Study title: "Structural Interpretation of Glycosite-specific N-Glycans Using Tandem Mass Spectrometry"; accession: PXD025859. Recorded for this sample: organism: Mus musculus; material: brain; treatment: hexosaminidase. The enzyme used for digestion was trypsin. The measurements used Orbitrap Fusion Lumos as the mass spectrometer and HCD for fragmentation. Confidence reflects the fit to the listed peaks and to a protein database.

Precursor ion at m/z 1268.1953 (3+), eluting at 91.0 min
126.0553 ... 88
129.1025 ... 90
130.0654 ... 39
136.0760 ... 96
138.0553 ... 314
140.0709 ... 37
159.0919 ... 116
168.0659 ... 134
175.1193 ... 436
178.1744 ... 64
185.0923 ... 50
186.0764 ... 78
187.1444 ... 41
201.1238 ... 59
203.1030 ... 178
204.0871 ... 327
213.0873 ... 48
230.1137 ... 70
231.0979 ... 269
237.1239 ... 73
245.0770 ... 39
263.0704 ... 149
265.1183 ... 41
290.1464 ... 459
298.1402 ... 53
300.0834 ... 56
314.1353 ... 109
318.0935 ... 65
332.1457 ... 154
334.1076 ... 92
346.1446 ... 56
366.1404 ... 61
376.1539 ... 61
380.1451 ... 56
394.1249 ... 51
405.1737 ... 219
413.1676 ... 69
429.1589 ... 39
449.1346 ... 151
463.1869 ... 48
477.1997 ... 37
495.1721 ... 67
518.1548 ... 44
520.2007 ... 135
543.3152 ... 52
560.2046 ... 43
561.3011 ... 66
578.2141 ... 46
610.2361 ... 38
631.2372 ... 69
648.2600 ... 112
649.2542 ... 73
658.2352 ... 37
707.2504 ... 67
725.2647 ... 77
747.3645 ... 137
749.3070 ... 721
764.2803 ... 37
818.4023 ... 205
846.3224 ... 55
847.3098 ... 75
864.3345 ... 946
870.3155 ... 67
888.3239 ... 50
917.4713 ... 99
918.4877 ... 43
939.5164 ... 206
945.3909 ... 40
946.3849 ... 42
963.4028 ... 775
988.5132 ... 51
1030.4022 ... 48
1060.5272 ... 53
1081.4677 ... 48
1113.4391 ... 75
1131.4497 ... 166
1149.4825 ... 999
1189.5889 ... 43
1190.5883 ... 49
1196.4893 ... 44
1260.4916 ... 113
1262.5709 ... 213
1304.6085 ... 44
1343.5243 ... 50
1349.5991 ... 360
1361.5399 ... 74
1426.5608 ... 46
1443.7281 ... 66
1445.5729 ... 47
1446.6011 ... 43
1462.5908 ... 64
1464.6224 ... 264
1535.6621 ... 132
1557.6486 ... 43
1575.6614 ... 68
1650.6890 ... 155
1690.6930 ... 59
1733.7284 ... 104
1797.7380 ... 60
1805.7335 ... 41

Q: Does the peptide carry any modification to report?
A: Yes, this peptide carries oxidation on M18.

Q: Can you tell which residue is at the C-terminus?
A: R (arginine).

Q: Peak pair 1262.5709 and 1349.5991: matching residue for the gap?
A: The gap comes to 87.0282. The residue that fits is serine (S), residue mass 87.0320.

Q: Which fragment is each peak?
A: 175.1193 (y1 +R) | 290.1464 (y2 +D) | 405.1737 (y3 +D) | 520.2007 (y4 +D) | 648.2600 (y5 +Q) | 749.3070 (y6 +T) | 864.3345 (y7 +D) | 963.4028 (y8 +V) | 1149.4825 (y9 +W) | 1262.5709 (y10 +L) | 1349.5991 (y11 +S) | 1464.6224 (y12 +D) | 1535.6621 (y13 +A) | 1650.6890 (y14 +D) | 1797.7380 (y15 +M(ox)) | 231.0979 (b2 +TE) | 332.1457 (b3 +T) | 610.2361 (b5 +YD) | 725.2647 (b6 +D) | 888.3239 (b7 +Y) | 1131.4497 (b9 +KD) | 1260.4916 (b10 +E) | 1361.5399 (b11 +T) | 1462.5908 (b12 +T) | 1575.6614 (b13 +I) | 1690.6930 (b14 +D) | 1805.7335 (b15 +D) | 631.2372 (y5-NH3) | 846.3224 (y7-H2O) | 847.3098 (y7-NH3) | 945.3909 (y8-H2O) | 946.3849 (y8-NH3) | 1733.7284 (y15-CH4SO) | 213.0873 (b2-H2O) | 314.1353 (b3-H2O) | 477.1997 (b4-H2O) | 707.2504 (b6-H2O) | 870.3155 (b7-H2O) | 1113.4391 (b9-H2O) | 1343.5243 (b11-H2O) | 1445.5729 (b12-NH3) | 1557.6486 (b13-H2O) | 203.1030 (a2) | 201.1238 (internal SI) | 230.1137 (internal TQ) | 237.1239 (internal TY-CO) | 245.0770 (internal DE) | 263.0704 (internal M(ox)D) | 265.1183 (internal TY) | 300.0834 (internal DDS-H2O) | 318.0935 (internal DDS) | 334.1076 (internal M(ox)DA) | 376.1539 (internal IM(ox)D) | 380.1451 (internal TYD) | 394.1249 (internal YDD) | 449.1346 (internal M(ox)DAD) | 463.1869 (internal DSIM(ox)) | 495.1721 (internal TYDD) | 136.0760 (Imm-Y) | 159.0919 (Imm-W)

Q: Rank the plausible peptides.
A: TETYDDYKDETTIDDSIM(ox)DADSLWVDTQDDDR
Estimated confidence: 99%

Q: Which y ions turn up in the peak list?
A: y1, y2, y3, y4, y5, y6, y7, y8, y9, y10, y11, y12, y13, y14 and y15.

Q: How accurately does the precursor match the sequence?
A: Calculated m/z: 1268.1900; error: +4.1 ppm.

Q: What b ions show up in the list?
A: b2, b3, b5, b6, b7, b9, b10, b11, b12, b13, b14 and b15.